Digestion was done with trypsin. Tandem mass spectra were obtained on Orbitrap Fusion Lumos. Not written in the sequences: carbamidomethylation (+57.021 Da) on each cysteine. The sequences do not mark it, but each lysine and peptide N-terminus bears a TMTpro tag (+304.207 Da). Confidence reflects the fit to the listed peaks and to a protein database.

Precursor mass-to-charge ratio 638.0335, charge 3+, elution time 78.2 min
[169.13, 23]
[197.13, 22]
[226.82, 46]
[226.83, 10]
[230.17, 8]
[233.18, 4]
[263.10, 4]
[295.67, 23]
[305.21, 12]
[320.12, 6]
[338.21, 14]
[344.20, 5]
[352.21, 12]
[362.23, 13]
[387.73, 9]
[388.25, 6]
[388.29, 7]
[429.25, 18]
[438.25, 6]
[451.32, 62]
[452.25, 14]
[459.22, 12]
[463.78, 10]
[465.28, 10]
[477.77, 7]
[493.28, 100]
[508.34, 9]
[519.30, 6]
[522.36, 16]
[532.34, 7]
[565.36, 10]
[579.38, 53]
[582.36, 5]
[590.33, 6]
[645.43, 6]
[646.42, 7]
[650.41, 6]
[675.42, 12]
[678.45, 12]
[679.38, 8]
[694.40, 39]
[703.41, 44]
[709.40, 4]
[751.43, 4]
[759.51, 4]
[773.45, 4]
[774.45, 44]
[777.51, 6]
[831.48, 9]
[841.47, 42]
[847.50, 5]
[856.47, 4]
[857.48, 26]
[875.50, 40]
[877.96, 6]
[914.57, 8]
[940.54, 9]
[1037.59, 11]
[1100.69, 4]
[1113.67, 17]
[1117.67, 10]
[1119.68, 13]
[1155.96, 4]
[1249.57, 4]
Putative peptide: GMPIATPVFDGAK
P(correct): 99%
Formula: C75[13C]14H144N16[15N]4O23S
Monoisotopic mass: 1911.0785 Da
Matched intensity: 63%
Backbone bonds with an ion: 12 of 12
Residues the ladder does not order: none
What each peak is:
y1	451.32
y2	522.36
y3	579.38
y4	694.40
y5	841.47
y6	940.54
y7	1037.59
y7++	519.30
b1	362.23
b2	493.28
b3	590.33
b4	703.41
b5	774.45
b6	875.50
b6-H2O	857.48
a2	465.28
a4	675.42
a6	847.50
int(PV-CO)	169.13
int(PV)	197.13
int(FD)	263.10
int(FDG)	320.12
int(PVF)	344.20
int(PVFD)	459.22
whole tag	305.21